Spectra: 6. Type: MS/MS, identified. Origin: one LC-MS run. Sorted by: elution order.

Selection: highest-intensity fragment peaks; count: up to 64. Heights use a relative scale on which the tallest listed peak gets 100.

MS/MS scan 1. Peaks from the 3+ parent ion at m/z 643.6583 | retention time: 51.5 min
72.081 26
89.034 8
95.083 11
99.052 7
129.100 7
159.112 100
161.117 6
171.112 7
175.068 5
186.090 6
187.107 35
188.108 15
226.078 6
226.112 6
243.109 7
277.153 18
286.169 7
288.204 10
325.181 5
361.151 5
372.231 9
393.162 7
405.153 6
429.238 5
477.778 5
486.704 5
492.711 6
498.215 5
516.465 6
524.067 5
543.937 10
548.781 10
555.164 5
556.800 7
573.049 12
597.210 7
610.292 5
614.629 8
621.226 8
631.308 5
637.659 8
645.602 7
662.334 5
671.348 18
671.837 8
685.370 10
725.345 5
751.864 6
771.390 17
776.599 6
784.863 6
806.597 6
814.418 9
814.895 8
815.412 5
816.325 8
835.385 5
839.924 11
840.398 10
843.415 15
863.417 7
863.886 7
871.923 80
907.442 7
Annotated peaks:
ion	m/z
Imm-V	72.081
a2	159.112
b2	187.107
y9++	556.800
precursor-H2O+++	637.659
y11-H2O++	662.334
y5	685.370
y13++	771.390
y6	814.418
y14++	814.895
y16-CH4SO++	839.924
y15++	843.415
y16-NH3++	863.417
y16++	871.923
Proposed sequence: SVGGSSLNDGQIELM[Oxidation]LHR [0.90]
Calculated mass: 1927.9422 Da
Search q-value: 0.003
Protein: alpha-mannosidase (L484_008682, W9R0T3)
Position in protein: 668-685

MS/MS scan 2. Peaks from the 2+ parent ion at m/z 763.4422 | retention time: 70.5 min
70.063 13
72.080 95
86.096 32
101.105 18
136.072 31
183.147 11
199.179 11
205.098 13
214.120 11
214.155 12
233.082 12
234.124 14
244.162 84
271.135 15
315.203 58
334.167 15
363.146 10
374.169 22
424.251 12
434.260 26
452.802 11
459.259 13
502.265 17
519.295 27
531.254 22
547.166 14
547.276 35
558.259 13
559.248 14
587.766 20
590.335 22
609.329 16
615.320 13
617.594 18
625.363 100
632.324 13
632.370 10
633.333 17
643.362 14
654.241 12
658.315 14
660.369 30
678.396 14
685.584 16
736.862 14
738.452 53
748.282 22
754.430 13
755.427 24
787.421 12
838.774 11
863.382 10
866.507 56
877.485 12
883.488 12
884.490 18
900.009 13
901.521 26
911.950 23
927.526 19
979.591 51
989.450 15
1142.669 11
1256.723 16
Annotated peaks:
ion	m/z
Imm-P	70.063
Imm-V	72.080
Imm-L/I	86.096
int. VN	214.120
y2	244.162
y3	315.203
y6	625.363
b6	660.369
y12++	678.396
y7	738.452
precursor-H2O++	754.430
y8	866.507
b8-H2O	883.488
b8-NH3	884.490
b8	901.521
y9	979.591
y10	1142.669
y11	1256.723
Proposed sequence: IGVNYLQLPVNAPK [0.99]
Calculated mass: 1524.8664 Da
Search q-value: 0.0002
Protein: Catalase (A0A6G8IRL7)
Position in protein: 356-369

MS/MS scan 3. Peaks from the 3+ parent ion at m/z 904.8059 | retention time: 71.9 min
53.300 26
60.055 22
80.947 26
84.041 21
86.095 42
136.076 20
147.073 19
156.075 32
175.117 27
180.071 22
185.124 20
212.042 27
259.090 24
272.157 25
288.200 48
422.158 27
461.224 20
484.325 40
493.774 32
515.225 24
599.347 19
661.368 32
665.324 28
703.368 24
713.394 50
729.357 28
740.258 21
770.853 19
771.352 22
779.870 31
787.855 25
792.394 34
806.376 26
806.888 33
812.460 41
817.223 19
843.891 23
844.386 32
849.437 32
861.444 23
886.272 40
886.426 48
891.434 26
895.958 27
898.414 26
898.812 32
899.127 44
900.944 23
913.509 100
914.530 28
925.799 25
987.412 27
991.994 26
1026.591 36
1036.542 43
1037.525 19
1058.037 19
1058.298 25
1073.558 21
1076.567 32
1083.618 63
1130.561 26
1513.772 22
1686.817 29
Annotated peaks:
ion	m/z
Imm-L/I	86.095
Imm-Y	136.076
y1	175.117
int. EE	259.090
a3	272.157
y2	288.200
int. YEE	422.158
y4	484.325
y5	599.347
y6	713.394
b13++	729.357
b14-H2O++	770.853
b14-NH3++	771.352
b14++	779.870
b15-H2O++	806.376
b15-NH3++	806.888
y7	812.460
b16++	843.891
b16++ 13C	844.386
b17-H2O++	891.434
precursor-H2O+++	898.812
precursor-NH3+++	899.127
y8	913.509
b19-NH3++	991.994
y9	1026.591
b10	1036.542
y10	1083.618
y14	1513.772
b16	1686.817
Proposed sequence: LEGHSATIQVYEETAGLTVNDPVLR [0.90]
Calculated mass: 2711.3766 Da
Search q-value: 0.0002
Protein: V-type proton ATPase catalytic subunit A (L484_003800, W9S238)
Position in protein: 60-84

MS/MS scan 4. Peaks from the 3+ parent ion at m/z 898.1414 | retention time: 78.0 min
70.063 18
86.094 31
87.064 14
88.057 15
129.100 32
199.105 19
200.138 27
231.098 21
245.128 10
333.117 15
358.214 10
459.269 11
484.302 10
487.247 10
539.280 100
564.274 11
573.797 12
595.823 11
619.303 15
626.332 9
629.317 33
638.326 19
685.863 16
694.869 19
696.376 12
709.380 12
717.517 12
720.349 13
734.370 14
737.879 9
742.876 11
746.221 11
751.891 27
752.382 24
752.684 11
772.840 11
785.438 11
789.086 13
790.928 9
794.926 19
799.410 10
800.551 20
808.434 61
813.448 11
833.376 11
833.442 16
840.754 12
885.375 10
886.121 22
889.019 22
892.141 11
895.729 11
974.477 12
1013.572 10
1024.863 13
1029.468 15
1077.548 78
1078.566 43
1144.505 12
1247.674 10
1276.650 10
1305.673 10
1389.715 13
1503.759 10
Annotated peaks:
ion	m/z
Imm-P	70.063
Imm-L/I	86.094
b2	200.138
int. TE	231.098
int. PF	245.128
int. LPF	358.214
y11++	539.280
b11++	573.797
y12++	595.823
y7	619.303
b12-H2O++	629.317
b12++	638.326
b13-H2O++	685.863
b13++	694.869
y14++	709.380
y8	720.349
b14-H2O++	742.876
b14++	751.891
b15-H2O++	799.410
b15++	808.434
b8-NH3	813.448
y9	833.442
precursor-H2O+++	892.141
y11	1077.548
Proposed sequence: AKIELSSTSQTEINLPFITADASGAK [0.90]
Calculated mass: 2691.3967 Da
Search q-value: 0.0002
Protein: Heat shock 70 kDa protein, mitochondrial (L484_014800, W9SKK5)
Position in protein: 307-332

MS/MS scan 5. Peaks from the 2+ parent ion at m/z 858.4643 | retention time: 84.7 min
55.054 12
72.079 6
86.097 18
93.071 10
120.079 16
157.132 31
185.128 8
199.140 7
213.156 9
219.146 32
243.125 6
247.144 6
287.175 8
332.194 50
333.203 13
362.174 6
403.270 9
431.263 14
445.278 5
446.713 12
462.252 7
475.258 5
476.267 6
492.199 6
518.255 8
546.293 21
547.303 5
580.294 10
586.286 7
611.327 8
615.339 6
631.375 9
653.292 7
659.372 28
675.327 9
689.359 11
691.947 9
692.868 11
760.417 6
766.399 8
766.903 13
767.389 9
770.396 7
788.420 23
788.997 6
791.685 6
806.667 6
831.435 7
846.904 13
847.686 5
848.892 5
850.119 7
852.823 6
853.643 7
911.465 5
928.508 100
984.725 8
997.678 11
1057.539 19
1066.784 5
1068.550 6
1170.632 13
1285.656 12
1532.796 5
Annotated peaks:
ion	m/z
Imm-V	72.079
Imm-L/I	86.097
Imm-F	120.079
a2	157.132
b2	185.128
int. FV	247.144
b3	332.194
a4	403.270
b4	431.263
y4	518.255
b5	546.293
a6	631.375
b6	659.372
y12++	692.868
a7	760.417
y13++	766.399
y13++ 13C	766.903
b7-H2O	770.396
b7	788.420
y8-NH3	911.465
y8	928.508
y9	1057.539
y10	1170.632
y11	1285.656
Proposed sequence: AIFVDLEPTVIDEVR [0.99]
Calculated mass: 1714.9142 Da
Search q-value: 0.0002

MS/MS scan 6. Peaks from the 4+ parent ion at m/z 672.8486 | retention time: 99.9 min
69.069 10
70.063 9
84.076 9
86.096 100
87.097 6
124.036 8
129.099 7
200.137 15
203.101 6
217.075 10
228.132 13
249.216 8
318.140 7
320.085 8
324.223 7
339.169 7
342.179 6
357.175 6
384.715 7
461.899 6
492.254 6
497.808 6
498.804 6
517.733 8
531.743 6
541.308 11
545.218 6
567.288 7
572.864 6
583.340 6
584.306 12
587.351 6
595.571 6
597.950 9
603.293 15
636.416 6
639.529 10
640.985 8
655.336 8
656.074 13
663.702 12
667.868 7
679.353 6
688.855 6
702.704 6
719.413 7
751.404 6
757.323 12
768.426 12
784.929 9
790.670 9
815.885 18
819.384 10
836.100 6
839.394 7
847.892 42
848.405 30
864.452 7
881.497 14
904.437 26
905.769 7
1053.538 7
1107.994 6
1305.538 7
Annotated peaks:
ion	m/z
Imm-L/I	86.096
a2	200.137
b2	228.132
b3-NH3	339.169
int. LQD	357.175
y10++	567.288
b5	584.306
y16+++	603.293
y17+++	640.985
y12-H2O++	679.353
b7-NH3	751.404
b7	768.426
y14++	819.384
y15-NH3++	839.394
y15++	847.892
b8	881.497
y16++	904.437
Proposed sequence: NLQDIIAILGM[Oxidation]DELSEDDKLTVAR [0.90]
Calculated mass: 2687.3688 Da
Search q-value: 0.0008
Protein: ATP synthase subunit beta (L484_025862, W9R2H6)
Position in protein: 459-482

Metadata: Organism of origin: Morus alba. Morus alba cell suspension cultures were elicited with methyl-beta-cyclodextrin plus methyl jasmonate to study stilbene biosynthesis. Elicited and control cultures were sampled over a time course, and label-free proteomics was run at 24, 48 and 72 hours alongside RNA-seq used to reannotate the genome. Sample details: material: suspension culture cells; extract: total protein, phenol extraction, tryptic digest. Proteins were cut into peptides with trypsin. Acquisition details: instrument 6550 iFunnel Q-TOF LC/MS, fragmentation CID.